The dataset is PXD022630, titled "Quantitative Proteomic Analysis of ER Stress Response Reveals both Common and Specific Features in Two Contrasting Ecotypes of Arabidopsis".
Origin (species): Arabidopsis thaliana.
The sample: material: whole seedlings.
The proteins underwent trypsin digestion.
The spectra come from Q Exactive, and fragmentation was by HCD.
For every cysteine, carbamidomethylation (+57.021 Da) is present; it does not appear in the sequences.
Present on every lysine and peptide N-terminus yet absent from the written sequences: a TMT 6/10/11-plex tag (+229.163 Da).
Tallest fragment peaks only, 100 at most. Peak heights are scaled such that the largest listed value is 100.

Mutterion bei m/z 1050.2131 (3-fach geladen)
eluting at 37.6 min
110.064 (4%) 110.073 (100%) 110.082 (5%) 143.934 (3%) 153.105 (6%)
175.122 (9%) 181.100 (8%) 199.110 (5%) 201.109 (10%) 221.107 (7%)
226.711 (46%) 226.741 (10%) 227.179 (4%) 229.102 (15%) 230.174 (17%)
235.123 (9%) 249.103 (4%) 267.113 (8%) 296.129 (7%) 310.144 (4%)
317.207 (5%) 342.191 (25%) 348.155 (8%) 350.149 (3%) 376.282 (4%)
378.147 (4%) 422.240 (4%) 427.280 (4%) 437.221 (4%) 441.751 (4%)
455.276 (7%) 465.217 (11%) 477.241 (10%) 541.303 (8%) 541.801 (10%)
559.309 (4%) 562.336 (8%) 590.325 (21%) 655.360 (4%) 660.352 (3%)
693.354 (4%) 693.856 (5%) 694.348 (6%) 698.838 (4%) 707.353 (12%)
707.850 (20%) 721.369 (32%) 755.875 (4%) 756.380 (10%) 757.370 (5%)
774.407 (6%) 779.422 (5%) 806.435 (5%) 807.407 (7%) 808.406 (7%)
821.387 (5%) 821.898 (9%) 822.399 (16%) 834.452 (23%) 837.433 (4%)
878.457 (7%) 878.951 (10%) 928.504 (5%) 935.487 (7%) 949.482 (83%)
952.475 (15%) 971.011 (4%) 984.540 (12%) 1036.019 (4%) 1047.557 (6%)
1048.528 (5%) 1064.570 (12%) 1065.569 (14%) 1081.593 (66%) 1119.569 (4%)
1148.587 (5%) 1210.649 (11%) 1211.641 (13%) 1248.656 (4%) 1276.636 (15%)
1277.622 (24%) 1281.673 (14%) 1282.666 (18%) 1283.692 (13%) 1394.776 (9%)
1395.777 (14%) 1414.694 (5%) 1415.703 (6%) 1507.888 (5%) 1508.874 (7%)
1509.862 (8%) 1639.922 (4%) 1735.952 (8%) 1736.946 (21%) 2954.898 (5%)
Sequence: SCLMIDPTEHPMLLAEPPLNTQQQR
P(correct): 0.99
PTMs: only the fixed ones | Formula: C132[13C]4H223N36[15N]O42S3 | Precursor mass error: +14.5 ppm | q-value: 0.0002 | Observed mass: 3147.617 Da
Assigned peaks: imm(H) 110.073, y(1) 175.122, int. PT-H2O 181.100, int. PT 199.110, int. PM-CO 201.109, int. LL 227.179, int. PM 229.102, tag ion 230.174, int. HP 235.123, int. EH-H2O 249.103, int. EH 267.113, b(1) 317.207, int. PML 342.191, int. PMLL 455.276, int. PTEH 465.217, b(2) 477.241, y(9)²⁺ 541.303, y(9)²⁺ iso1 541.801, y(4) 559.309, a(3) 562.336, b(3) 590.325, int. PMLLAE 655.360, y(5) 660.352, b(10)²⁺ 707.353, b(10)²⁺ iso1 707.850, b(4) 721.369, b(11)²⁺ 755.875, y(6)-H2O 756.380, y(6)-NH3 757.370, y(6) 774.407, b(12)²⁺ 821.387, b(12)²⁺ iso1 821.898, b(12)²⁺ iso2 822.399, b(5) 834.452, y(16)-NH3²⁺ 928.504, b(6) 949.482, y(8) 984.540, y(9)-NH3 1064.570, y(9)-NH3 iso1 1065.569, y(9) 1081.593, y(10) 1210.649, y(10) iso1 1211.641, b(9) 1276.636, b(9) iso1 1277.622, y(11) 1281.673, y(11) iso1 1282.666, y(12) 1394.776, y(12) iso1 1395.777, y(15) 1735.952